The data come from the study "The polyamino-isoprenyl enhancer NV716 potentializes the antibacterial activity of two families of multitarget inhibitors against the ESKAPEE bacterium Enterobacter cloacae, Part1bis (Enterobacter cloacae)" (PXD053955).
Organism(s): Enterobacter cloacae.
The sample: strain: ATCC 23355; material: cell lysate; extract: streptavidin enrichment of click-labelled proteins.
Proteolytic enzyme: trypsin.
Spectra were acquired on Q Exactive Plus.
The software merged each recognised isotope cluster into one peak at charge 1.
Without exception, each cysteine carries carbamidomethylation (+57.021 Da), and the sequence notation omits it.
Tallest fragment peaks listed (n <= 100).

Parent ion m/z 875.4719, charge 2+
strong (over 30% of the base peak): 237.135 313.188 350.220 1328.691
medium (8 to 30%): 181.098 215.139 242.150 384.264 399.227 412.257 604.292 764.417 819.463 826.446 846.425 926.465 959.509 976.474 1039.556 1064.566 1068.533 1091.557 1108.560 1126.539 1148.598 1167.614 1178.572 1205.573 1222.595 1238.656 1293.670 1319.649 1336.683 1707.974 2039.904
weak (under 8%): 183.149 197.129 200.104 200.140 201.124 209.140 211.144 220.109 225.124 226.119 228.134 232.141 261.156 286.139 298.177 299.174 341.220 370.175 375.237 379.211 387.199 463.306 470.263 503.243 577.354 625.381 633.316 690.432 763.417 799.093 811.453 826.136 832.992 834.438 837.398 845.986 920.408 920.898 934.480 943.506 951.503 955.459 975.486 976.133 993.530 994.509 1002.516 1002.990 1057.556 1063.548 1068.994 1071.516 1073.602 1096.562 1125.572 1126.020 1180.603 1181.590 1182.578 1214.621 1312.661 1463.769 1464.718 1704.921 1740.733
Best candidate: LGLDIAQLDADHISLR
Est. probability: 75%
Alternative assignments: none
Precursor neutral mass: 1748.929 Da
Peak assignments:
y11 1238.656
y8 926.465
y10 1167.614
y9 1039.556
b11-NH3 1108.560
b4 399.227
b10-NH3 993.530
b11 1125.572
y3 375.237
y7 811.453
y5 625.381